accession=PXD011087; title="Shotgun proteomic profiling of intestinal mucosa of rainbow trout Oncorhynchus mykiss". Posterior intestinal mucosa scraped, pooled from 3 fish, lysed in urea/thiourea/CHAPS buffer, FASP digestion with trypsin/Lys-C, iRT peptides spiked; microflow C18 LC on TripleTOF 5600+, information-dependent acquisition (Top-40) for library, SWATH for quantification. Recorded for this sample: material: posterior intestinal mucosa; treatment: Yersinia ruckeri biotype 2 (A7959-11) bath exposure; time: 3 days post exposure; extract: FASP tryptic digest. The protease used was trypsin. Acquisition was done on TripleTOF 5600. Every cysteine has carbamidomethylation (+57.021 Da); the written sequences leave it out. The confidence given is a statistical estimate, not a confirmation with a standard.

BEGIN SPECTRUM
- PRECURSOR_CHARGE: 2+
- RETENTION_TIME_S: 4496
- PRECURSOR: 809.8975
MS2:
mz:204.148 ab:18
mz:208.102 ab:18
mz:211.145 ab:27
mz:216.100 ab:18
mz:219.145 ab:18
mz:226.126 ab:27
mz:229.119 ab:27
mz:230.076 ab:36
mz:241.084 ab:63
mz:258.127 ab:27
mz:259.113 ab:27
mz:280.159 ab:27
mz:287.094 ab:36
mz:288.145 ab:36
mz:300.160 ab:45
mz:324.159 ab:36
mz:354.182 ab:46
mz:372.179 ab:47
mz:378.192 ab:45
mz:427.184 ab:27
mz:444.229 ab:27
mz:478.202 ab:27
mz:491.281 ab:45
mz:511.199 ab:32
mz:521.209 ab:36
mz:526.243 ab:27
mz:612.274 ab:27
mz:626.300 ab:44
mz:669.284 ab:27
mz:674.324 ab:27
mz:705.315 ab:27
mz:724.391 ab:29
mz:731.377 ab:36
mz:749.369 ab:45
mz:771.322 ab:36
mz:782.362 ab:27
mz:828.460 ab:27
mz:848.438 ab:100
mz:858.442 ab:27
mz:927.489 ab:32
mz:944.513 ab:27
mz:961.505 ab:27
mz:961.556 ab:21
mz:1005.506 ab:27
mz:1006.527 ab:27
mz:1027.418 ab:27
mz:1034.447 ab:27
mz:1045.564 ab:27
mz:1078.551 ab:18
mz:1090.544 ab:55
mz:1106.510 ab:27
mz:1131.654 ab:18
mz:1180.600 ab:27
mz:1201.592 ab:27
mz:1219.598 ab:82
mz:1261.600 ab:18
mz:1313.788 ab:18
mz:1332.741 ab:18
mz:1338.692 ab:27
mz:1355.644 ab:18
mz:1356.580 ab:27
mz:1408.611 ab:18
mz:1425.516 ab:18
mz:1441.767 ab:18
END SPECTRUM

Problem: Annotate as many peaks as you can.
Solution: y4+ = 378.19, y5+ +L = 491.28, y7+ +EE = 749.37, y8+ +V = 848.44, y9+ +L = 961.51, y10+ +E = 1090.54, y11+ +E = 1219.60, b3+ +GDG = 230.08, b4+ +G = 287.09, y11-H2O+ = 1201.59

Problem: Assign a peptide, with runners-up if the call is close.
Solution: GDGGLEELVEELSSGK
Conf.: 99%
Runners-up: none

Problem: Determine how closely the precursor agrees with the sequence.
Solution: m/z (calc) = 809.8940; error = +4.4 ppm.

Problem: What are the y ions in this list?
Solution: y4, y5, y7, y8, y9, y10 and y11.

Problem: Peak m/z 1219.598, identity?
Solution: m/z 1219.598 represents y11+, namely the last 11 residues (EELVEELSSGK), charge 1+.